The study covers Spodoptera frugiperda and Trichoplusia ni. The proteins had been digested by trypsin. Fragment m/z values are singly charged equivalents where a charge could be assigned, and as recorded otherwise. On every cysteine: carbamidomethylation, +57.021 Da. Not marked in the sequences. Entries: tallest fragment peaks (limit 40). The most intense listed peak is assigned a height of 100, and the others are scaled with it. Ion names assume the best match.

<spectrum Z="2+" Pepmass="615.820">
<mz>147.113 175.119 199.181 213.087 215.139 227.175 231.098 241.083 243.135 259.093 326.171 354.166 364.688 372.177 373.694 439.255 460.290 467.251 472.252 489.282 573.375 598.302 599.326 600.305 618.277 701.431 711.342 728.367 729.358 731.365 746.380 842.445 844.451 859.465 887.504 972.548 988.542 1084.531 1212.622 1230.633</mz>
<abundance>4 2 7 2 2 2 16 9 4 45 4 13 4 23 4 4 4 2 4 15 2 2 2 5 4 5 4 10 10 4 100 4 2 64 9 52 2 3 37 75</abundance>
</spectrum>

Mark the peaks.
147.113: y1+ +K | 489.282: y4+ +GRE | 746.380: y6+ +EQ | 373.694: y6++ | 859.465: y7+ +I | 972.548: y8+ +L | 259.093: b2+ +EE | 372.177: b3+ +L | 1084.531: b9+ | 472.252: y4-NH3+ | 599.326: y5-H2O+ | 600.305: y5-NH3+ | 728.367: y6-H2O+ | 729.358: y6-NH3+ | 364.688: y6-H2O++ | 842.445: y7-NH3+ | 241.083: b2-H2O+ | 354.166: b3-H2O+ | 467.251: b4-H2O+ | 231.098: a2+ | 1230.633: prec+ | 199.181: int. LI-CO | 215.139: int. EL-CO | 227.175: int. LI | 243.135: int. EL

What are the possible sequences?
#1 EELIEQGREK [0.99]

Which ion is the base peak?
It is y6+ at m/z 746.380: the last 6 residues (EQGREK), charge 1+.

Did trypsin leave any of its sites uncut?
No cut occurred after R8, so the count is 1.

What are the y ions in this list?
y1, y4, y6, y7 and y8.

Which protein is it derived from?
Large ribosomal subunit protein P2 (LOC118274965, Q8WQJ0, Spodoptera frugiperda), residues 52 to 61 (shared; other genes: 1).